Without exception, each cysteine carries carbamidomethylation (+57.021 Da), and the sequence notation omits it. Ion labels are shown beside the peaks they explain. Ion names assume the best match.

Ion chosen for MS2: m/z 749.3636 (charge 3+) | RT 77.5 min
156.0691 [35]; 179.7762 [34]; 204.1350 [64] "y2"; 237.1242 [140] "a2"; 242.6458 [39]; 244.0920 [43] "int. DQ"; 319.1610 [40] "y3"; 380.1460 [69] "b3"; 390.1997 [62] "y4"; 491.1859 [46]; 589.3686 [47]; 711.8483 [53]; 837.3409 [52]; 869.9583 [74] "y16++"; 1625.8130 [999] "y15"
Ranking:
#1 TYDQLPACQPGDRQLIADGK [90%]
Molecular formula: C95H152N28O33S | Error: -4.8 ppm | Backbone bonds with an ion: 6 of 19

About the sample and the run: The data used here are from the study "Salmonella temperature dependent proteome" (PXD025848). Species of origin: Salmonella enterica subsp. enterica serovar Typhimurium str. 14028S. Conditions of this sample: strain: 14028s (NCTC 12023); genotype: wild type; material: whole cell lysate; treatment: growth temperature 20 °C; medium: LB medium. Digest: trypsin. Which instrument? Q Exactive.